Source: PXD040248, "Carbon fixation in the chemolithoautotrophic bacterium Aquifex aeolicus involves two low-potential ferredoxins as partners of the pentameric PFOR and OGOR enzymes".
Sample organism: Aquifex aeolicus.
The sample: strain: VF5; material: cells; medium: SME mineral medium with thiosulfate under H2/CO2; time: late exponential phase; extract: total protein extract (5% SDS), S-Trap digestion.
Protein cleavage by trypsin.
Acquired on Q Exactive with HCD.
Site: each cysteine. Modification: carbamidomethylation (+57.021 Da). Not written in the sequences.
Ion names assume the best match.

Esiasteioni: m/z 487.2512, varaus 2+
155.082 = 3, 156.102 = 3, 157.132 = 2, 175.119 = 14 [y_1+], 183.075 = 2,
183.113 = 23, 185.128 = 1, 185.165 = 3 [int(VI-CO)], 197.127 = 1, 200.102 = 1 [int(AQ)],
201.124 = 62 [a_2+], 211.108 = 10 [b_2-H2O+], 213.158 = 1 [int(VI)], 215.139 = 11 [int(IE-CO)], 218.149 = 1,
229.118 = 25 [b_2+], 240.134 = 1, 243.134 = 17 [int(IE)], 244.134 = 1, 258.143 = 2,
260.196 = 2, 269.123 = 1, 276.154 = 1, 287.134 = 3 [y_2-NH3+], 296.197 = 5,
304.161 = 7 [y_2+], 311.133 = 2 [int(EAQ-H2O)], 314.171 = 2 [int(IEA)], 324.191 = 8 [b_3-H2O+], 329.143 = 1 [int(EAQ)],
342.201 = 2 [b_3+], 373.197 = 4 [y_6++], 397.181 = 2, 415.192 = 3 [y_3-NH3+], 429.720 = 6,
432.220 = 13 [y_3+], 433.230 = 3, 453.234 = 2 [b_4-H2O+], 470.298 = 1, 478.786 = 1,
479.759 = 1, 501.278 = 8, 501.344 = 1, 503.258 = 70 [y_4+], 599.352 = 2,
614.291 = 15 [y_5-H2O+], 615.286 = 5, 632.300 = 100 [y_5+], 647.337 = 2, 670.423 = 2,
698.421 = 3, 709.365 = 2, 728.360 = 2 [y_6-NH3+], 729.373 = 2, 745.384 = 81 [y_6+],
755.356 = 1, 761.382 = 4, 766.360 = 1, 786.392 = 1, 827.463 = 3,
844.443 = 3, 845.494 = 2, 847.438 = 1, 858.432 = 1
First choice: EVIEAQER 99%
Formula: C40H68N12O16; Error: +0.2 ppm; Matched intensity: 81%; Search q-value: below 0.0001; Source protein: Polyribonucleotide nucleotidyltransferase (pnp, O66593); Taxon: Aquifex aeolicus; Neutral mass: 972.488 Da; Order taken from the database: E1-V2